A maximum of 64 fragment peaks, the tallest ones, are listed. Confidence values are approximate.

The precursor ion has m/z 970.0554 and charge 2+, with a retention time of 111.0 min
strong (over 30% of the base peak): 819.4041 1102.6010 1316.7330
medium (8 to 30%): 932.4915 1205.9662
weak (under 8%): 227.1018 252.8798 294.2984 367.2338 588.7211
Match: LGLPELTLGIIPGFGGTQR
Chance of being right: 0.60
Neutral mass: 1938.096 Da
Labelled peaks: y(8) at 819.4041 | y(9) at 932.4915 | y(11) at 1102.6010 | y(13) at 1316.7330 | int(PE) at 227.1018

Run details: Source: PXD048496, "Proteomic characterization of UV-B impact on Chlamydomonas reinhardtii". Species sampled: Chlamydomonas reinhardtii. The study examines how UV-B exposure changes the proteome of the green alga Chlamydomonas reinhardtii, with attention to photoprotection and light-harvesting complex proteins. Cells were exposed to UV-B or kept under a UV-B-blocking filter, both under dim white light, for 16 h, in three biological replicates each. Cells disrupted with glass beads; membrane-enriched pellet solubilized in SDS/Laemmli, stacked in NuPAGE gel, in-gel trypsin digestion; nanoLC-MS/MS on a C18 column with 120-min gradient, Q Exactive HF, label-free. Sample details: material: cells, membrane-enriched pellet; treatment: UV-B; time: 16 h; medium: High Salt Medium. Digestion was done with trypsin. Source instrument: Q Exactive HF.